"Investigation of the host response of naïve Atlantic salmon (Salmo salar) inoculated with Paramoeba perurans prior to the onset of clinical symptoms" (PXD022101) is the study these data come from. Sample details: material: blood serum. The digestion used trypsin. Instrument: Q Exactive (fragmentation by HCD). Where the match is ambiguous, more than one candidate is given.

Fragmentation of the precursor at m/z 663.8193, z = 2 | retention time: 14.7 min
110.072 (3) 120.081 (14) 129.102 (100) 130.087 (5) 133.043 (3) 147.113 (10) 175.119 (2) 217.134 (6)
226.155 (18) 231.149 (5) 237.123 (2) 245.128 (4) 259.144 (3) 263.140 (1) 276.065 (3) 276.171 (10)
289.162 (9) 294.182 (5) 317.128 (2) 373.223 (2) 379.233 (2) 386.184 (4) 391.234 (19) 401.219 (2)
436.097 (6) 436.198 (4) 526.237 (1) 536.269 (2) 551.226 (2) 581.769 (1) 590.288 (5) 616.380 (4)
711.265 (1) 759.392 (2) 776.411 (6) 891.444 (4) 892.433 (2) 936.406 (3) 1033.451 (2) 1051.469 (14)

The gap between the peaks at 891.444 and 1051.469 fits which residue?
The step is 160.025; cysteine (C) with carbamidomethylation has residue mass 160.031 and matches it.

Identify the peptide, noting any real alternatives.
FKC[Carbamidomethyl]DC[Carbamidomethyl]PKPFK
Posterior probability: 0.99

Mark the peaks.
Imm-F (120.08); y1-H2O (129.10); y1-NH3 (130.09); Imm-C(cam) (133.04); y1 (147.11); b2-NH3 (259.14); b2 (276.17); y2 (294.18); y3-H2O (373.22); int(C[Carbamidomethyl]PK) (386.18); y3 (391.23); int(C[Carbamidomethyl]DC[Carbamidomethyl]) (436.10); b3 (436.20); y8 2+ (526.24); b4 (551.23); b9-H2O 2+ (581.77); y9 2+ (590.29); y5 (616.38); b5 (711.27); y6-NH3 (759.39); y6 (776.41); y7 (891.44); b7 (936.41); b8 (1033.45); y8 (1051.47)